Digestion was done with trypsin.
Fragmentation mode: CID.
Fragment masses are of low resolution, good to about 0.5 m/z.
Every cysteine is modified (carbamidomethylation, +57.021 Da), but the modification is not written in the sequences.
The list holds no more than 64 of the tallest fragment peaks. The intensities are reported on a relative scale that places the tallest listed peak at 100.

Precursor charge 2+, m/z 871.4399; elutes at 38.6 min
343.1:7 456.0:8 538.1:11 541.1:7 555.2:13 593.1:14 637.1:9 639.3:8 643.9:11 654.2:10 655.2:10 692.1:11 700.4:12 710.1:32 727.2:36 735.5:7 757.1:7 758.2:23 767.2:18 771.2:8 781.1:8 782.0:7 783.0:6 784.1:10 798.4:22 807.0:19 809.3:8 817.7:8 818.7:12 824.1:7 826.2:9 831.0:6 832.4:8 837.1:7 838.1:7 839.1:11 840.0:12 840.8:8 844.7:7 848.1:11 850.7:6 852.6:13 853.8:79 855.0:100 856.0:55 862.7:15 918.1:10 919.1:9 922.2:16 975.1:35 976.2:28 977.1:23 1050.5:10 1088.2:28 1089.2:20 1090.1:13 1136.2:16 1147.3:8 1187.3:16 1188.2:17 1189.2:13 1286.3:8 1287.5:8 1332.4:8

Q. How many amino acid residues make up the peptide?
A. Number of residues: 16.

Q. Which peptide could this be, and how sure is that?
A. VENIVVIGHSCCGGIK, 99%

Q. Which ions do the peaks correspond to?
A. 343.1 [b3], 456.0 [b4], 538.1 [b5-NH3], 555.2 [b5], 637.1 [b6-NH3], 643.9 [y12^2], 654.2 [b6], 700.4 [y13^2], 757.1 [y14^2], 767.2 [b7], 781.1 [y7], 824.1 [b8], 918.1 [y8], 975.1 [y9], 976.2 [y9 iso1], 1088.2 [y10], 1089.2 [y10 iso1], 1187.3 [y11], 1286.3 [y12]

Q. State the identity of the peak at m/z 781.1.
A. Peak m/z 781.1 -> y7: the last 7 residues (SCCGGIK), charge 1+.

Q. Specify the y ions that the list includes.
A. y7, y8, y9, y10, y11, y12, y13 and y14.

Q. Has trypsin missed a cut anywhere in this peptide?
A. Zero.

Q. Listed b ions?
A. b3, b4, b5, b6, b7 and b8.